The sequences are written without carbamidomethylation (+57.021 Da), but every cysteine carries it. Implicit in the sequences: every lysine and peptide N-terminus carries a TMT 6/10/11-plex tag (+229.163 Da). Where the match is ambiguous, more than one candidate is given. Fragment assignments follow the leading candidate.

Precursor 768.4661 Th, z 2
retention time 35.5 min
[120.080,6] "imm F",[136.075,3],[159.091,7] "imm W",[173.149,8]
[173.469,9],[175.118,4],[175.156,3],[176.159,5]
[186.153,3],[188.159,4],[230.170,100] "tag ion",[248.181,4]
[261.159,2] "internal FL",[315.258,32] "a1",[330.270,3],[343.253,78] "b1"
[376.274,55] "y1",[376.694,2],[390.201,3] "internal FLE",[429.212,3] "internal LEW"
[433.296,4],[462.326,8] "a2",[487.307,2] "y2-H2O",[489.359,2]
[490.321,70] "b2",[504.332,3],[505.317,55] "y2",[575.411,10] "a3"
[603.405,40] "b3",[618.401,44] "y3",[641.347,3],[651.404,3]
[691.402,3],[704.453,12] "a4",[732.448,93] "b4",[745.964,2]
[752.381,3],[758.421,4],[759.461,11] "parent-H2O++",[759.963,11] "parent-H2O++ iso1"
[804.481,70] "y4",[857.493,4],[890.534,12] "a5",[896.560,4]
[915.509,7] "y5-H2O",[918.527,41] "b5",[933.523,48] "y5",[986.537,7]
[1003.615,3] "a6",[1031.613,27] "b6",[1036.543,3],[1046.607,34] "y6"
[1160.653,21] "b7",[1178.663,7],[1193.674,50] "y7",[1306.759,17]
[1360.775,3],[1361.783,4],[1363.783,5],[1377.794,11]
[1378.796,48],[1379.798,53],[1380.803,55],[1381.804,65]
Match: LFLEWIEK
Assignment confidence: almost certain, 99%
Could also be: none in contention
PTMs: only the fixed ones
Elemental formula: C70[13C]8H120N12[15N]2O17
Monoisotopic mass: 1534.9165 Da
Precursor error: +0.7 ppm
Intensity explained: 73%
Cleavages seen: 7 of 7
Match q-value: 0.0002
From protein: 37S ribosomal protein S35, mitochondrial (CTHT_0011390, G0S0V6)
Stretches of unproven order: none

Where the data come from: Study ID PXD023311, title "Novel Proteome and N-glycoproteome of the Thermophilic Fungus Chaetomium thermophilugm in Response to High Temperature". The sample under study is from Thermochaetoides thermophila. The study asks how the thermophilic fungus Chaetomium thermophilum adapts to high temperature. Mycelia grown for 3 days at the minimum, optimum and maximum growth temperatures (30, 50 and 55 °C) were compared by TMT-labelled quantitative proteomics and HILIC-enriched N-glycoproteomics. Sample details: strain: CGMCC 3.17990; material: mycelium; medium: CCM medium; time: 3 days growth; temperature: 30, 50 and 55 °C mixed in one TMT set; fraction: 15. Digestion: trypsin. Data were collected with HCD fragmentation on Q Exactive Plus.